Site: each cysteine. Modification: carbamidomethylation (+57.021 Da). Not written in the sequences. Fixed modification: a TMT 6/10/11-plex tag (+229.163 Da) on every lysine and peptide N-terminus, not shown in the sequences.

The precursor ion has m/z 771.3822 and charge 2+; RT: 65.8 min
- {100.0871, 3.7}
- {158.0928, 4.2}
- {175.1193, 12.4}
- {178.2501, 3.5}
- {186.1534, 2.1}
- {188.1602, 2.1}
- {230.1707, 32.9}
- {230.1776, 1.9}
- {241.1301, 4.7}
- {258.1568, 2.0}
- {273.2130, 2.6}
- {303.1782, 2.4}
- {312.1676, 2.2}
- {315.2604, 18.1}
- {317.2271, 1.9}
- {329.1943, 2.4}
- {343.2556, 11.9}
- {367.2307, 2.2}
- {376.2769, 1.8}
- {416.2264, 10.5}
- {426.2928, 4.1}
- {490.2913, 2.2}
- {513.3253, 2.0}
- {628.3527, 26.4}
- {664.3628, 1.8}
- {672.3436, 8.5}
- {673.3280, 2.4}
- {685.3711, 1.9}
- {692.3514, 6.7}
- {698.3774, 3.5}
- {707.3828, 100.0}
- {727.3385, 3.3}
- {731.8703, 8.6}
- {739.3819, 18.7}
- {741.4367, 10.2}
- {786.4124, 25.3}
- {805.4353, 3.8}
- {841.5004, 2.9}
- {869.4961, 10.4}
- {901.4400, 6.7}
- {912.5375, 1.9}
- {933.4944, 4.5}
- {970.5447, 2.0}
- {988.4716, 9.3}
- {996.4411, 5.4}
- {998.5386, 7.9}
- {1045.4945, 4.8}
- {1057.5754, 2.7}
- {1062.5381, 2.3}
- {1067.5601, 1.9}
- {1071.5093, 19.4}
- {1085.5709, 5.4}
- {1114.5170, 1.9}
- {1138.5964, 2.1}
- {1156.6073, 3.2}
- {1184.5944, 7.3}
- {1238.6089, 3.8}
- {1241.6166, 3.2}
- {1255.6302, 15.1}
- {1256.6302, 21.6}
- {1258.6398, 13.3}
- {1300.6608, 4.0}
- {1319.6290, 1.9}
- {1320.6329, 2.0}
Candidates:
  LM[Oxidation]SDLQESAM[Oxidation]R 0.90
Elemental formula: C59[13C]4H109N16[15N]O23S2 | Mass error: +4.6 ppm | Cleavages seen: 7 of 10 | Protein's organism: Desulfitobacterium hafniense | Precursor neutral mass: 1540.750 Da
Interpreted peaks:
ion	m/z
y1	175.1193
b1	343.2556
b2	490.2913
b4	692.3514
b5	805.4353
b6	933.4944
b7	1062.5381
y1-NH3	158.0928
y2-CH4SO	258.1568
y3-CH4SO	329.1943
y4-CH4SO	416.2264
y6-CH4SO	673.3280
y7-CH4SO	786.4124
y8-CH4SO	901.4400
y9-CH4SO	988.4716
b2-CH4SO	426.2928
b3-CH4SO	513.3253
b4-CH4SO	628.3527
b5-CH4SO	741.4367
b6-CH4SO	869.4961
b7-CH4SO	998.5386
b8-CH4SO	1085.5709
b9-CH4SO	1156.6073
a1	315.2604
prec-CH4SO++	739.3819
whole tag	230.1707

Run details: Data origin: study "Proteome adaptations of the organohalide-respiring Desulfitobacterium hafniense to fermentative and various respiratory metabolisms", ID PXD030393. The biological material was derived from Desulfitobacterium hafniense DCB-2. Cleavage enzyme: trypsin. Instrument: Orbitrap Fusion Lumos (fragmentation by HCD).